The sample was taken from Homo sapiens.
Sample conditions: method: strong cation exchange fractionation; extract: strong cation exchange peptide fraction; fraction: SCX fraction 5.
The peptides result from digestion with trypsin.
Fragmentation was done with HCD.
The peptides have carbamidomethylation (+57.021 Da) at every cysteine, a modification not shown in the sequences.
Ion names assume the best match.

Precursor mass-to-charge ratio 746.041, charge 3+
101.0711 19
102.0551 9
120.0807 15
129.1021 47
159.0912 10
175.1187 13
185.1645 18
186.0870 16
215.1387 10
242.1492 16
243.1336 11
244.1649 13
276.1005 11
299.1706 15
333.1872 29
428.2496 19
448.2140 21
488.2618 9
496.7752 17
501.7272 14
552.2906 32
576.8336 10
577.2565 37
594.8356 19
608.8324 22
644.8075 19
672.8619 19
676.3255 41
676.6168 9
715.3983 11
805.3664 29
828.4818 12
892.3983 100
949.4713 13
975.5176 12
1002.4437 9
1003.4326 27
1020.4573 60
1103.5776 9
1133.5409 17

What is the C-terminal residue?
Arginine, symbol R.

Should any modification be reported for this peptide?
Yes, the peptide bears oxidation on M8.

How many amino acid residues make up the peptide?
19 residues long.

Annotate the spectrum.
892.40: y8 | 1020.46: y9 | 129.10: b2 2+ | 676.33: y6 | 577.26: y5 | 552.29: b9 2+ | 805.37: y7 | 333.19: y3 | 1003.43: y9-NH3 | 608.83: b10 2+ | 448.21: y4 | 101.07: imm. Q | 672.86: b11 2+ | 1133.54: y10 | 242.15: internal QL | 501.73: y9-H2O 2+ | 175.12: y1 | 828.48: b7 | 975.52: b8 | 715.40: b6 | 276.10: internal M[Oxidation]Q | 243.13: internal LE | 215.14: internal LE-CO | 1103.58: b9 | 102.06: imm. E | 488.26: b8 2+ | 1002.44: y9-H2O

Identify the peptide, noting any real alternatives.
KKLETDLM[Oxidation]QLQSEVEDASR [99%]

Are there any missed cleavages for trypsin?
It contains 2, located after K1 and K2.

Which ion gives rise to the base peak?
The identity of the m/z 892.3983 peak is y8: the last 8 residues (SEVEDASR), charge 1+.